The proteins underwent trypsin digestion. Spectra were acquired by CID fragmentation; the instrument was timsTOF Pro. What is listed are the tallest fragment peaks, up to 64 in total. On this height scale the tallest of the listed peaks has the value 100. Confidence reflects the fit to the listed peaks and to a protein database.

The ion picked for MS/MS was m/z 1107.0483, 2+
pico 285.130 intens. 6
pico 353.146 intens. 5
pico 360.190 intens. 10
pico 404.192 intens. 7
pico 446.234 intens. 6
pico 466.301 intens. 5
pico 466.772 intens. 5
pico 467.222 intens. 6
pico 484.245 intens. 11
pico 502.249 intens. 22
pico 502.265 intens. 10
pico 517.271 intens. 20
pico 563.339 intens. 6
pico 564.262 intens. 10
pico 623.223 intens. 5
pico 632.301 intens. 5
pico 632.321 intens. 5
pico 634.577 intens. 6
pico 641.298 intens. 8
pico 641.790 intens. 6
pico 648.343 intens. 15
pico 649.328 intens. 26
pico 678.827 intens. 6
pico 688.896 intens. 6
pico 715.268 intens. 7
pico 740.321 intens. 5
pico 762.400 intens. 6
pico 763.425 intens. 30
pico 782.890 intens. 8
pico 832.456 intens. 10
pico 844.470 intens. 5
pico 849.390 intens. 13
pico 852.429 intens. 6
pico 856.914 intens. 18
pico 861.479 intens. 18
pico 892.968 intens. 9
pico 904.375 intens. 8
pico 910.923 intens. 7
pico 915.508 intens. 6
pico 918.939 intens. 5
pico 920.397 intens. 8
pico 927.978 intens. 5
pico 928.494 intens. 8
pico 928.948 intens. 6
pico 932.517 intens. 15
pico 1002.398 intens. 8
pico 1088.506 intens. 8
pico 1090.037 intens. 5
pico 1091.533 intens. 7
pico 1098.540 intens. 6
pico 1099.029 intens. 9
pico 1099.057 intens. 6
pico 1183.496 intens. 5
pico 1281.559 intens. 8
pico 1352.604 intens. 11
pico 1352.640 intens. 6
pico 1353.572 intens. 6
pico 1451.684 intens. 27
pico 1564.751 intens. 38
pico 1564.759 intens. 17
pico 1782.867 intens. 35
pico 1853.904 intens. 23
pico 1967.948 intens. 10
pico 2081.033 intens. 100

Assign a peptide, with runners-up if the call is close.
{"YTLADGGGNAFDVAVIFAANIN": "99%"}

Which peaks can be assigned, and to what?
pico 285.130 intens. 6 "unknown"
pico 353.146 intens. 5 "unknown"
pico 360.190 intens. 10 "y3"
pico 404.192 intens. 7 "int. FAAN"
pico 446.234 intens. 6 "unknown"
pico 466.301 intens. 5 "unknown"
pico 466.772 intens. 5 "unknown"
pico 467.222 intens. 6 "unknown"
pico 484.245 intens. 11 "unknown"
pico 502.249 intens. 22 "unknown"
pico 502.265 intens. 10 "y5"
pico 517.271 intens. 20 "unknown"
pico 563.339 intens. 6 "unknown"
pico 564.262 intens. 10 "b5"
pico 623.223 intens. 5 "unknown"
pico 632.301 intens. 5 "y6-NH3"
pico 632.321 intens. 5 "unknown"
pico 634.577 intens. 6 "unknown"
pico 641.298 intens. 8 "unknown"
pico 641.790 intens. 6 "unknown"
pico 648.343 intens. 15 "unknown"
pico 649.328 intens. 26 "y6"
pico 678.827 intens. 6 "unknown"
pico 688.896 intens. 6 "unknown"
pico 715.268 intens. 7 "unknown"
pico 740.321 intens. 5 "unknown"
pico 762.400 intens. 6 "y7"
pico 763.425 intens. 30 "unknown"
pico 782.890 intens. 8 "unknown"
pico 832.456 intens. 10 "unknown"
pico 844.470 intens. 5 "y8-NH3"
pico 849.390 intens. 13 "unknown"
pico 852.429 intens. 6 "unknown"
pico 856.914 intens. 18 "unknown"
pico 861.479 intens. 18 "y8"
pico 892.968 intens. 9 "unknown"
pico 904.375 intens. 8 "unknown"
pico 910.923 intens. 7 "unknown"
pico 915.508 intens. 6 "y9-NH3"
pico 918.939 intens. 5 "unknown"
pico 920.397 intens. 8 "b10"
pico 927.978 intens. 5 "unknown"
pico 928.494 intens. 8 "unknown"
pico 928.948 intens. 6 "unknown"
pico 932.517 intens. 15 "y9"
pico 1002.398 intens. 8 "unknown"
pico 1088.506 intens. 8 "unknown"
pico 1090.037 intens. 5 "unknown"
pico 1091.533 intens. 7 "unknown"
pico 1098.540 intens. 6 "parent-NH3²⁺"
pico 1099.029 intens. 9 "unknown"
pico 1099.057 intens. 6 "unknown"
pico 1183.496 intens. 5 "unknown"
pico 1281.559 intens. 8 "b13"
pico 1352.604 intens. 11 "b14"
pico 1352.640 intens. 6 "unknown"
pico 1353.572 intens. 6 "unknown"
pico 1451.684 intens. 27 "b15"
pico 1564.751 intens. 38 "unknown"
pico 1564.759 intens. 17 "b16"
pico 1782.867 intens. 35 "b18"
pico 1853.904 intens. 23 "b19"
pico 1967.948 intens. 10 "b20"
pico 2081.033 intens. 100 "b21"

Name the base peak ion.
The annotation at m/z 2081.033 is b21, which stands for the first 21 residues (YTLADGGGNAFDVAVIFAANI), charge 1+.